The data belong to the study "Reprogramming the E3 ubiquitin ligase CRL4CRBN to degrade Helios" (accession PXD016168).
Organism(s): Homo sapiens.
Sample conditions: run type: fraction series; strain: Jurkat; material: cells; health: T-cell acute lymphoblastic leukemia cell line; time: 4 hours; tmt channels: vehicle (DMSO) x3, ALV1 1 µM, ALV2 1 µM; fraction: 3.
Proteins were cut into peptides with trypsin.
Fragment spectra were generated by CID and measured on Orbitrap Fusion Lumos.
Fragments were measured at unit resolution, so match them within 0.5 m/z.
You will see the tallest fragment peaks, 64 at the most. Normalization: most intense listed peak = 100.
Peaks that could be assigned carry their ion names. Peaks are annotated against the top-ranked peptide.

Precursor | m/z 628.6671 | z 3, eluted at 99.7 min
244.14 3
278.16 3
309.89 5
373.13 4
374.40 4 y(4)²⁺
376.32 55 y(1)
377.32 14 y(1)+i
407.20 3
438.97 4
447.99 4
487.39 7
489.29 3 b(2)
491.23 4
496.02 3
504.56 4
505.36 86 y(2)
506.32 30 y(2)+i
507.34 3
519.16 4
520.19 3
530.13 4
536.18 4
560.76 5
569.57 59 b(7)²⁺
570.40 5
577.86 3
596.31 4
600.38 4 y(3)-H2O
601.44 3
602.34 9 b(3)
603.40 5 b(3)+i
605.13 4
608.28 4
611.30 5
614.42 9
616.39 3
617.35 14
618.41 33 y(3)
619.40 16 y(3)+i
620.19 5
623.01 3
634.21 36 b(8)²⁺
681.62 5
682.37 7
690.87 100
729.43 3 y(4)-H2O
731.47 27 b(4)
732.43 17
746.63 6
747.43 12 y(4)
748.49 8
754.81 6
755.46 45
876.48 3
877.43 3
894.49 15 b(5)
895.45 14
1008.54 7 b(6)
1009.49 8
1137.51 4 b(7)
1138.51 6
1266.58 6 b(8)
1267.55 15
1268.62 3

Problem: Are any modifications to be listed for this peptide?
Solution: Yes, the peptide bears a TMT 6/10/11-plex tag on the N-terminus, carbamidomethylation on C2 and a TMT 6/10/11-plex tag on K11.

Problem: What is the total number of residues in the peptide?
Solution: It has 11 residues.

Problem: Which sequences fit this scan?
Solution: (+229.16)-VC(+57.02)LEYNEELEK(+229.16)
Confidence: 0.99
Also possible: none

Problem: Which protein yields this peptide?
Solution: Cyclin-dependent kinase 2-interacting protein (CINP, Q9BW66), residues 80 to 90.

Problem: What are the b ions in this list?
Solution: b2, b3, b4, b5, b6, b7 and b8.

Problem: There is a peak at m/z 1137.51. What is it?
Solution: The ion observed at m/z 1137.51 is b(7). It represents the first 7 residues (VCLEYNE), charge 1+.

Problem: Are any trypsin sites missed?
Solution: Count: 0.